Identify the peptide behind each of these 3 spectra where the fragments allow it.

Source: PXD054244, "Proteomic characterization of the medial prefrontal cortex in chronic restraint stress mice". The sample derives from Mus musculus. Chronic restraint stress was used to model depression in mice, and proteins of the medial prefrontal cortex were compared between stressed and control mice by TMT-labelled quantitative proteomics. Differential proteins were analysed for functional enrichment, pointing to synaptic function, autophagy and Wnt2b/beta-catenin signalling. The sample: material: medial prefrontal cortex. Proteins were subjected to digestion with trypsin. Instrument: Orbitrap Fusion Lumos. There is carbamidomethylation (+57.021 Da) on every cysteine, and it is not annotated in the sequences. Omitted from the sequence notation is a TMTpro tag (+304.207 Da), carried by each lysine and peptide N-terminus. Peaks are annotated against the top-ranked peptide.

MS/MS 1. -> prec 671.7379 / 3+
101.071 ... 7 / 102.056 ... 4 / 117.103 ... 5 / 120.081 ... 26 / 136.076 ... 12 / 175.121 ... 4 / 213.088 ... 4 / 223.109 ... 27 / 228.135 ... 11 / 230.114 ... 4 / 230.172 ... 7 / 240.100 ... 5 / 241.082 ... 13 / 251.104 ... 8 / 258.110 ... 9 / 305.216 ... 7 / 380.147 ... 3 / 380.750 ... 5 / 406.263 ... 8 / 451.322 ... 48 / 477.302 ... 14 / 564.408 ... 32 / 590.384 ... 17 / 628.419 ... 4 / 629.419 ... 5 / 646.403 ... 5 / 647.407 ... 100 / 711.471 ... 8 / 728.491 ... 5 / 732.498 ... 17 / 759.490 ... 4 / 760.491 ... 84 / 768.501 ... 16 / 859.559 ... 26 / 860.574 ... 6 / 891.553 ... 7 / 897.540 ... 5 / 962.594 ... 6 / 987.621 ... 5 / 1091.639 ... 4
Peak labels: 647.407 b4; 760.491 b5; 451.322 y1; 564.408 y2; 859.559 b6; 120.081 imm F; 732.498 a5; 590.384 b3; 768.501 y4; 477.302 b2; 228.135 internal VQ; 258.110 internal QE; 711.471 y3; 406.263 b1; 101.071 imm Q; 305.216 cleaved tag; 897.540 y5; 987.621 b7; 240.100 internal QE-H2O; 102.056 imm E; 230.114 internal QE-CO
Top candidate: TALGIVQEEGFLK
P(correct): 99%
Next best: nothing close
Theoretical neutral mass: 2012.1803 Da | Explained intensity: 77% | Backbone bonds with an ion: 12 of 12 | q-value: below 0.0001 | Source protein: Mitochondrial uncoupling protein 4 (Slc25a27, Q9D6D0) | Organism: Mus musculus | Order taken from the database: none

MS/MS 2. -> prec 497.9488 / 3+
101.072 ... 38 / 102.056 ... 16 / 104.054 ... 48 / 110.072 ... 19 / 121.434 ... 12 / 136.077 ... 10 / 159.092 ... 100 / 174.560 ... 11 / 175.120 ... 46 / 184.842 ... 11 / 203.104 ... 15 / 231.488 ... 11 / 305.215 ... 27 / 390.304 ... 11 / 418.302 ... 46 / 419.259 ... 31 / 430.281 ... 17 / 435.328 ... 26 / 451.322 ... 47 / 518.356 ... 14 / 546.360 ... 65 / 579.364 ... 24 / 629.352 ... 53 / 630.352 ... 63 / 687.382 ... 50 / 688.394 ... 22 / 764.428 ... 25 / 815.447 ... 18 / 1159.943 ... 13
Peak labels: 546.360 b2; 630.352 y6; 687.382 y7; 104.054 imm M; 418.302 b1; 175.120 y1; 101.072 imm Q; 305.215 cleaved tag; 815.447 y8; 430.281 y4; 102.056 imm E; 518.356 a2; 390.304 a1
Top candidate: LQMQGEAALAR
P(correct): 50%
Next best: LQMQGEAAIAR, probability 50%
These differ only by I and L, which have the same mass.

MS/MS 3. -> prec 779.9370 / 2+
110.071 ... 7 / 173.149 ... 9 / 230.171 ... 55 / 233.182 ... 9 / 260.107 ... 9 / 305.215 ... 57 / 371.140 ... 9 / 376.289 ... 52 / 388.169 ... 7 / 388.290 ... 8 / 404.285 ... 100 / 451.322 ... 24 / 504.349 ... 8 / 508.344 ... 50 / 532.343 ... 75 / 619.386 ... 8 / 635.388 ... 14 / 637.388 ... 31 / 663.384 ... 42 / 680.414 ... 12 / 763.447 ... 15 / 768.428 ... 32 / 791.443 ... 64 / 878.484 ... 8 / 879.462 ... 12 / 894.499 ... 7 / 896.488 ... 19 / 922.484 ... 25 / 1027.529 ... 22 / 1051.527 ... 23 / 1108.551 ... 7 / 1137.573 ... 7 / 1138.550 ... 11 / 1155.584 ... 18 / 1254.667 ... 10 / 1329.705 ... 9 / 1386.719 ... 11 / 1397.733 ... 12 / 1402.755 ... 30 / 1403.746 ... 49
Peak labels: 404.285 b1; 532.343 b2; 791.443 b4; 305.215 cleaved tag; 376.289 a1; 508.344 y2; 663.384 b3; 768.428 y4; 637.388 y3; 922.484 b5; 451.322 y1; 1051.527 b6; 1027.529 y6; 896.488 y5; 1155.584 y7; 763.447 a4; 635.388 a3; 879.462 y5-NH3; 260.107 internal QM; 878.484 y5-H2O; 504.349 a2; 388.169 internal QMQ; 1137.573 y7-H2O; 1108.551 b7
Top candidate: VQMQMEGK
P(correct): 99%
Next best: nothing close
Theoretical neutral mass: 1557.8504 Da | Explained intensity: 74% | Backbone bonds with an ion: 7 of 7 | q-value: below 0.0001 | Source protein: Mitochondrial uncoupling protein 4 (Slc25a27, Q9D6D0) | Organism: Mus musculus | Order taken from the database: none